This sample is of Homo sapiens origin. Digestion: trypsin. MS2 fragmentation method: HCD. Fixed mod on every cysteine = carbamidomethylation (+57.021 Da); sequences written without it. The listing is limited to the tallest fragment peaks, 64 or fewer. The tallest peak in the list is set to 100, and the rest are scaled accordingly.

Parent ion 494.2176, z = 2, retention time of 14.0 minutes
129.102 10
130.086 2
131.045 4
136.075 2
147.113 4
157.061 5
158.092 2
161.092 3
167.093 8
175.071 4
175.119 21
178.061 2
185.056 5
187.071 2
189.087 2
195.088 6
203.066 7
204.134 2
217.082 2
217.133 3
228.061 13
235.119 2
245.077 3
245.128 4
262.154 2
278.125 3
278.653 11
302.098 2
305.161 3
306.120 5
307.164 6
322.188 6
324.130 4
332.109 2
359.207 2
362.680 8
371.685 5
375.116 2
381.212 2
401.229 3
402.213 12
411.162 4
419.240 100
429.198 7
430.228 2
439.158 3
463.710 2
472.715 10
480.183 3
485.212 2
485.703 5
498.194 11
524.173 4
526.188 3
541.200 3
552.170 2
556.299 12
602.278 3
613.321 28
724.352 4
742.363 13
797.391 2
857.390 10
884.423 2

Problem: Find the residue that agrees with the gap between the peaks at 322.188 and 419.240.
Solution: Measured gap 97.052 versus residue mass 97.053: a match to proline (P).

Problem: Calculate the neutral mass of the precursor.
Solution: Taking the proton mass 1.00728 off the m/z and then multiplying by 2 gives 986.421 Da.

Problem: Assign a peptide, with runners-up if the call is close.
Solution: {"[Carbamyl]-SDEGHPFR": 0.99}

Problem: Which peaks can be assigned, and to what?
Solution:
y3+	419.240
y5+	613.321
y1+	175.119
y6+	742.363
b2-H2O+	228.061
y4+	556.299
y3-NH3+	402.213
y4++	278.653
y7+	857.390
y6-H2O++	362.680
internal GH-CO	167.093
y7++	429.198
y5++	307.164
y2+	322.188
internal GH	195.088
y6++	371.685
internal EGH-H2O	306.120
precursor-NH3++	485.703
y6-H2O+	724.352
b1+	131.045
internal EGH	324.130
internal PF	245.128
internal DE	245.077
y2-NH3+	305.161
y3-H2O+	401.229
internal PF-CO	217.133
internal DEGH	439.158
internal DE-CO	217.082
y1-NH3+	158.092
b3+	375.116
internal DEG	302.098
internal HP	235.119
precursor-H2O++	485.212
internal EG	187.071